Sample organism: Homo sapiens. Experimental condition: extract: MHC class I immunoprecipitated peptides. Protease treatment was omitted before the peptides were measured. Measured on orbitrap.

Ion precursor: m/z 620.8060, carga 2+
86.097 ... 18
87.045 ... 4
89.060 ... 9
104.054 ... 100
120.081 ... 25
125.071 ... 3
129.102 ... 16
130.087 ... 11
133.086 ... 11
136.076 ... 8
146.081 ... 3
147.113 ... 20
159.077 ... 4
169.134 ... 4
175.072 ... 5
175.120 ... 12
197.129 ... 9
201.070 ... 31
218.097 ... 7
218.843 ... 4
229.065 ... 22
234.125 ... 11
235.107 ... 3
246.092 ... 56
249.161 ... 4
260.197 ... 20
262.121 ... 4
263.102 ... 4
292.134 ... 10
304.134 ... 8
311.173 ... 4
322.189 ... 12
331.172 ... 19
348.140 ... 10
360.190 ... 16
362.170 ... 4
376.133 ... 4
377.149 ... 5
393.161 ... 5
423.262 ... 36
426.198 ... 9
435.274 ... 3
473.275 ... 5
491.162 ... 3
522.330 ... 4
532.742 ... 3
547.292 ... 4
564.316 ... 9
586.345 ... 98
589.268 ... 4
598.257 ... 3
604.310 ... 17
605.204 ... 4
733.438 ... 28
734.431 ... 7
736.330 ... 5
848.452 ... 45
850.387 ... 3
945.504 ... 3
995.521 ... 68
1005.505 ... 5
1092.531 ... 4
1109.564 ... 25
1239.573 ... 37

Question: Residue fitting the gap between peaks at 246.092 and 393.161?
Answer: The gap equals 147.069 and corresponds to phenylalanine (F), which has a residue mass of 147.068.

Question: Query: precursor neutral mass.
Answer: 1239.597 Da = 2 × (m/z − 1.00728).

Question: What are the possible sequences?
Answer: {"MNFDNPVYLK": "99%"}

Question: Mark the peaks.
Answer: 86.097 = imm L/I; 104.054 = imm M; 120.081 = imm F; 129.102 = y1-H2O; 130.087 = y1-NH3; 136.076 = imm Y; 147.113 = y1; 169.134 = int(PV-CO); 197.129 = int(PV); 218.097 = a2; 229.065 = b2-NH3; 234.125 = int(NF-CO); 235.107 = int(FD-CO); 246.092 = b2; 260.197 = y2; 262.121 = int(NF); 263.102 = int(FD); 311.173 = int(NPV); 360.190 = int(PVY); 376.133 = b3-NH3; 377.149 = int(NFD); 393.161 = b3; 423.262 = y3; 426.198 = int(DNPV); 473.275 = int(PVYL); 491.162 = b4-NH3; 522.330 = y4; 605.204 = b5-NH3; 848.452 = y7; 995.521 = y8; 1092.531 = y9-NH3; 1109.564 = y9

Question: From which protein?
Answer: Very low-density lipoprotein receptor (VLDLR, P98155), residues 830 to 839.

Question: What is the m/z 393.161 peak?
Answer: The ion at m/z 393.161 is b3, corresponding to the first 3 residues (MNF), charge 1+.

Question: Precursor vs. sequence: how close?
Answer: Theory gives m/z 620.8052; the error is then +1.3 ppm.